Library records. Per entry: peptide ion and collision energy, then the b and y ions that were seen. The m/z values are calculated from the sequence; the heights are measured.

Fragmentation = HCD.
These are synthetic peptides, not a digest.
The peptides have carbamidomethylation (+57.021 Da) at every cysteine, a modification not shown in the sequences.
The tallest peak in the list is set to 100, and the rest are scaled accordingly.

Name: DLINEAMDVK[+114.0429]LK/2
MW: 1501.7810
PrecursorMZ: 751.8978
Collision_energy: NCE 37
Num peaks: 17
147.113 14 y1
229.118 100 b2
260.197 13 y2
342.202 19 b3
456.245 3 b4
502.335 77 y3
585.288 10 b5
601.403 45 y4
656.325 3 b6
716.430 34 y5
847.471 45 y6
902.392 6 b8
918.508 58 y7
1001.461 2 b9
1047.550 27 y8
1161.593 48 y9
1274.677 6 y10

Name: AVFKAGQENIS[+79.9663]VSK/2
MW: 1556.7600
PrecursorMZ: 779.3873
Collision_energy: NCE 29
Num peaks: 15
147.113 44 y1
171.113 52 b2
234.145 100 y2
318.181 29 b3
333.213 27 y3
446.276 27 b4
500.212 28 y4
517.313 79 b5
620.800 44 y11++
694.334 56 y12++
831.436 27 b8
1041.461 70 y9
1058.563 39 b10
1112.498 70 y10
1324.630 22 b12

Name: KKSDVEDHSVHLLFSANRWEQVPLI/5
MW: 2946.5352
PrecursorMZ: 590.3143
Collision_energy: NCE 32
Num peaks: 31
129.102 41 b2++
132.102 100 y1
245.186 13 y2
257.197 10 b2
342.239 31 y3
344.229 1 b3
421.542 10 b11+++
459.237 26 b12+++
470.230 3 b8++
496.932 19 b13+++
513.746 3 b9++
545.954 9 b14+++
558.325 4 b5
563.280 10 b10++
574.965 7 b15+++
631.810 66 b11++
687.367 3 b6
688.352 59 b12++
688.692 6 b18+++
744.894 39 b13++
750.719 6 b19+++
793.733 73 b20+++
802.394 9 b7
818.428 19 b14++
836.419 93 b21+++
861.944 4 b15++
869.442 10 b22+++
897.463 3 b16++
1125.553 4 b10
1190.096 11 b20++
1254.125 7 b21++

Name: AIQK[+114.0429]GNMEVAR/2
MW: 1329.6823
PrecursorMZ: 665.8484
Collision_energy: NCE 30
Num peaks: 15
175.119 13 y1
185.128 13 b2
246.156 11 y2
313.187 12 b3
345.224 12 y3
474.267 13 y4
509.759 14 y8++
555.325 10 b4
573.788 25 y9++
605.308 12 y5
630.330 11 y10++
719.350 11 y6
776.372 100 y7
1018.510 72 y8
1146.568 31 y9

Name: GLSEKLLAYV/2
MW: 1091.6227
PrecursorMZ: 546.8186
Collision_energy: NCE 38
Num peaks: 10
118.086 100 y1
171.113 57 b2
258.145 35 b3
281.150 81 y2
371.229 9 b7++
387.187 11 b4
515.282 12 b5
628.366 49 b6
741.451 23 b7
812.488 60 b8

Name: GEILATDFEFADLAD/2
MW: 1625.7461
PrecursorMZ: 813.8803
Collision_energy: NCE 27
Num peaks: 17
134.045 18 y1
187.071 23 b2
205.082 77 y2
300.155 100 b3
318.166 11 y3
413.239 24 b4
433.193 7 y4
484.277 28 b5
504.230 8 y5
585.324 22 b6
651.298 11 y6
700.351 10 b7
847.420 12 b8
976.462 23 b9
1123.531 23 b10
1194.568 9 b11
1309.595 55 b12

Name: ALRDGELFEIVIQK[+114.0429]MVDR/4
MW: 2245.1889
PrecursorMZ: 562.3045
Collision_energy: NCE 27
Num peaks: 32
175.119 10 y1
185.128 2 b2
290.146 16 y2
321.664 7 b6++
341.230 5 b3
378.206 11 b7++
381.700 14 y5++
389.214 21 y3
405.901 2 y9+++
445.729 18 y6++
451.740 9 b8++
497.938 12 y11+++
502.271 53 y7++
513.278 2 b5
516.261 16 b9++
520.255 27 y4
551.805 46 y8++
572.803 8 b10++
608.348 54 y9++
642.321 83 b6
672.869 46 y10++
746.403 34 y11++
755.405 100 b7
762.393 28 y5
802.945 3 y12++
863.978 3 b14++
890.451 37 y6
902.473 23 b8
1003.535 33 y7
1031.516 26 b9
1102.604 13 y8
1144.600 7 b10

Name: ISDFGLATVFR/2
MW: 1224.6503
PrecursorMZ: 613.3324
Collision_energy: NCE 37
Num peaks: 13
175.119 24 y1
201.123 21 b2
316.150 24 b3
322.187 11 y2
421.256 9 y3
520.240 6 b5
522.303 28 y4
593.341 67 y5
706.425 25 y6
763.446 100 y7
910.515 66 y8
1025.542 51 y9
1112.573 63 y10